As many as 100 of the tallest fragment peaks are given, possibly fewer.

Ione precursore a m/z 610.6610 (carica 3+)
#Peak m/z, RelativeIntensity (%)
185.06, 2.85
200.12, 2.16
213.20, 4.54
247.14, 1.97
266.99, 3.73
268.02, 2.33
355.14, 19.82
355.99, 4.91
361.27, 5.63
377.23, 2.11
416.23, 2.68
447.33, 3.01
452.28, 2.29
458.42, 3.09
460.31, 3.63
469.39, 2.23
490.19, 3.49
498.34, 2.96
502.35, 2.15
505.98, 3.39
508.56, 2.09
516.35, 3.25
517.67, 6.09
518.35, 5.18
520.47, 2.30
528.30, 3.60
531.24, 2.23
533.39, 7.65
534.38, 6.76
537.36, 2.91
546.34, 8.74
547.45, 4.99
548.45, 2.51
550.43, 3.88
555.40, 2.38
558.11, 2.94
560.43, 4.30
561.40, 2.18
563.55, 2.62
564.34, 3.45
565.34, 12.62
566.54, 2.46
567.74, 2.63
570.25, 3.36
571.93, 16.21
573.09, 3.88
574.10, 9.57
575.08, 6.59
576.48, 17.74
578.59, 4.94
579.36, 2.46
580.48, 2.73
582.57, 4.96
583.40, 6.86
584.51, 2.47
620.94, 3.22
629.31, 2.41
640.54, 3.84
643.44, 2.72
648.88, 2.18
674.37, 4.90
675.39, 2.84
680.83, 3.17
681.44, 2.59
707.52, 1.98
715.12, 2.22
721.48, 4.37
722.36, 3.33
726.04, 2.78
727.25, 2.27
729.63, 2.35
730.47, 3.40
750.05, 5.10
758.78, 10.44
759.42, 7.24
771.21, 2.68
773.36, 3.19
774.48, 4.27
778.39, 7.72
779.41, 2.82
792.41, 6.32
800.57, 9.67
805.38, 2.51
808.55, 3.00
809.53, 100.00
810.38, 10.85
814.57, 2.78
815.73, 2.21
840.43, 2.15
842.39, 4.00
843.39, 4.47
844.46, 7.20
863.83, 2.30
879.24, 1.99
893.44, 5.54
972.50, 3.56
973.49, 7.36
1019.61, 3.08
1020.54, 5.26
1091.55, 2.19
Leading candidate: VLTGVKPLEDGMGGDTLK
Probability: 99%
Chemical formula: C79H136N20O27S; Calculated mass: 1828.9605 Da; Precursor mass error: +0.4 ppm; Backbone bonds with an ion: 6 of 17; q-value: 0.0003
Fragment matches: b2 at 213.20; y5 at 533.39; b11-18^2 at 546.34; y17-18^3 at 571.93; y15^2 at 758.78; y8 at 778.39; y8 isotope at 779.41; y16-18^2 at 800.57; b8 at 808.55; y16^2 at 809.53; y9 at 893.44

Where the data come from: Sample organism: Trypanosoma cruzi Dm28c. Affinity-purified proteins were run into 4–12% NuPAGE gel, silver-stained, excised and digested in-gel with trypsin; peptides were analysed by nano LC-MS/MS on C18 with an Orbitrap (data-dependent CID). Conditions of this sample: strain: Dm28c; treatment: pull-down bait TcSub2. Protease for the digest: trypsin. Mass spectrometer: LTQ Orbitrap XL ETD. Low-resolution MS/MS; allow 0.5 m/z on fragment masses.